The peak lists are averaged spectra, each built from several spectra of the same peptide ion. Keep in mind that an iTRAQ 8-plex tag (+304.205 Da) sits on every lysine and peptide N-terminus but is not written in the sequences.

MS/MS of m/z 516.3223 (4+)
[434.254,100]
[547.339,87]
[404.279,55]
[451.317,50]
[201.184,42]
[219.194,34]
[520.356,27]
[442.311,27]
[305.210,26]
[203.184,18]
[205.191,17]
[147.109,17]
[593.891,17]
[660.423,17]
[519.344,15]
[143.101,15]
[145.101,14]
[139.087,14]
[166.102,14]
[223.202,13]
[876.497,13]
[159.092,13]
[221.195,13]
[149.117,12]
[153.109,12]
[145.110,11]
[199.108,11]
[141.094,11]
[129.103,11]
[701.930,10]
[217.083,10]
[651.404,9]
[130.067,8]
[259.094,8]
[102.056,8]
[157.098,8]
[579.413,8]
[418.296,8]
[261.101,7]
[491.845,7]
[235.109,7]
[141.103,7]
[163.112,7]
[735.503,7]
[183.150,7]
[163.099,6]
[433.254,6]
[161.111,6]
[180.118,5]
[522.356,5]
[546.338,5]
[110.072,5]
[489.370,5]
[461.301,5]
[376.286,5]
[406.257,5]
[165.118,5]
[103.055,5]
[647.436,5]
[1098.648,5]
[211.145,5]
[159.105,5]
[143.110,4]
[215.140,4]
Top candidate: ELITDFGVKK
Match confidence: 99%
Mods: only the fixed ones
Calculated monoisotopic mass: 2061.2602 Da
Matched intensity: 47%
Bonds covered: 9 of 9
Protein: Purine nucleoside phosphorylase DeoD-type (deoD, P0ABP8)
Peak identities: 451.317 is y1 +K; 442.311 is y2++ +K; 491.845 is y3++ +V; 520.356 is y4++ +G; 593.891 is y5++ +F; 651.404 is y6++ +D; 701.930 is y7++ +T; 434.254 is b1 +E; 547.339 is b2 +L; 660.423 is b3 +I; 876.497 is b5 +TD; 406.257 is a1; 519.344 is a2; 129.103 is internal GV-CO; 157.098 is internal GV; 215.140 is internal IT; 217.083 is internal TD; 102.056 is imm E; 305.210 is whole tag

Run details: Species: Escherichia coli. Fragmentation was carried out by HCD.